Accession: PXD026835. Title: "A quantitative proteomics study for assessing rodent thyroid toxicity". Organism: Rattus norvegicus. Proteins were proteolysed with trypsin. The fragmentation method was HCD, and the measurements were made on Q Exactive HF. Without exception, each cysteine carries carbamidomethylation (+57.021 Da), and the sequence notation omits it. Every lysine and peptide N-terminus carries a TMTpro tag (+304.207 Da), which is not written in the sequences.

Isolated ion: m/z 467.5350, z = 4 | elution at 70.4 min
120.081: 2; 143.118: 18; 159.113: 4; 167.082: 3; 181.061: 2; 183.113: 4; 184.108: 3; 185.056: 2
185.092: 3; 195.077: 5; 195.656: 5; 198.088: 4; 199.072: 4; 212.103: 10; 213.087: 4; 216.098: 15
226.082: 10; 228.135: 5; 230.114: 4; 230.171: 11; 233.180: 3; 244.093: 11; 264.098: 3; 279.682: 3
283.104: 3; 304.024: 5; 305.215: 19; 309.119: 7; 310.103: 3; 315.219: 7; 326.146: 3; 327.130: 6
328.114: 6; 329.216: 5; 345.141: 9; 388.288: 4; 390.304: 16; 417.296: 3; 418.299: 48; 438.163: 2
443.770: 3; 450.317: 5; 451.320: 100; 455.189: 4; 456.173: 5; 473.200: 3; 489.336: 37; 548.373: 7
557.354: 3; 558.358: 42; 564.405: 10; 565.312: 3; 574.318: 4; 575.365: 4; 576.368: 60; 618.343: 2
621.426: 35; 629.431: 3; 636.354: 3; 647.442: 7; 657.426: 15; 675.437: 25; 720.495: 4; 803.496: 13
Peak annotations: [(198.088, "internal TN-H2O"), (212.103, "internal QT-H2O"), (216.098, "internal TN"), (226.082, "internal NE-H2O"), (228.135, "internal VQ"), (230.114, "internal QT"), (244.093, "internal NE"), (305.215, "intact tag"), (327.130, "internal TNE-H2O"), (345.141, "internal TNE"), (390.304, "a1"), (418.299, "b1"), (451.320, "y1"), (473.200, "internal QTNE"), (489.336, "b2"), (548.373, "a3"), (558.358, "b3-H2O"), (564.405, "y2"), (576.368, "b3"), (621.426, "y3"), (647.442, "a4"), (657.426, "b4-H2O"), (675.437, "b4"), (720.495, "y4"), (803.496, "b5")]
Peptide call: IASVQTNEVGLK [very high, 99%]
Calculated mass: 1866.1072 Da
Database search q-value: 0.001
Source protein: Carbamoyl-phosphate synthase [ammonia], mitochondrial (Cps1, P07756)
Location: 466-477